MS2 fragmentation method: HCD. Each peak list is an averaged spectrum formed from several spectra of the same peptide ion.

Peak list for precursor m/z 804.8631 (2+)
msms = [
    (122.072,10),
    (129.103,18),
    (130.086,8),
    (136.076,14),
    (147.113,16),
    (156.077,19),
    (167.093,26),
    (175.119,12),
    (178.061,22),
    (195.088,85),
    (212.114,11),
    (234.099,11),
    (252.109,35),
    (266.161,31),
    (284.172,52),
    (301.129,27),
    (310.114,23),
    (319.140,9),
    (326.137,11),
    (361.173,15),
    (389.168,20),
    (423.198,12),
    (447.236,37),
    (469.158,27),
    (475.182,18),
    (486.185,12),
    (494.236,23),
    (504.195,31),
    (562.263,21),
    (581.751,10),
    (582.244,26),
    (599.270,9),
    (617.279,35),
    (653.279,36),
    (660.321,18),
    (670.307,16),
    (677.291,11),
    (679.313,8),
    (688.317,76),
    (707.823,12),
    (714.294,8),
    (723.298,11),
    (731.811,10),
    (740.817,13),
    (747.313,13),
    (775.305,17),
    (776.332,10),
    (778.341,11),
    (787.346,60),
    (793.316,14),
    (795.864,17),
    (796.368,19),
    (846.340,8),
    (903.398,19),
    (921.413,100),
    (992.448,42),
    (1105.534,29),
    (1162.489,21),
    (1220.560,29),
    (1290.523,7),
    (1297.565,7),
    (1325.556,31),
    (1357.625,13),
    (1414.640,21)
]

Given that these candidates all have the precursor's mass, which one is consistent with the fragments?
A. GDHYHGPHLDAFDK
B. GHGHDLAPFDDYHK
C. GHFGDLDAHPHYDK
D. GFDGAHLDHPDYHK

B. Matched b and y ions per candidate: 5 for A, 23 for B, 8 for C and 10 for D.

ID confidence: confident, 99%
Fragment assignments: 921.413 is y7 | 195.088 is b2 | 688.317 is b7 | 284.172 is y2 | 992.448 is y8 | 447.236 is y3 | 617.279 is b6 | 252.109 is b3 | 504.195 is b5 | 266.161 is y2-H2O | 1325.556 is b12 | 1105.534 is y9 | 1220.560 is y10 | 301.129 is int. YH | 167.093 is a2 | 310.114 is int. GHD | 562.263 is y4 | 1414.640 is y12 | 1162.489 is b11 | 389.168 is b4 | 903.398 is y7-H2O | 796.368 is precursor-H2O^2+i | 475.182 is int. PFDD | 129.103 is y1-H2O | 660.321 is a7 | 775.305 is int. PFDDYH | 795.864 is precursor-H2O^2 | 147.113 is y1 | 670.307 is b7-H2O | 361.173 is a4 | 136.076 is imm Y | 1357.625 is y11 | 423.198 is int. GHDL | 707.823 is y12^2 | 486.185 is b5-H2O | 677.291 is y5 | 234.099 is b3-H2O | 731.811 is b13^2 | 581.751 is b11^2 | 599.270 is b6-H2O | 679.313 is y11^2 | 130.086 is y1-NH3 | 1297.565 is a12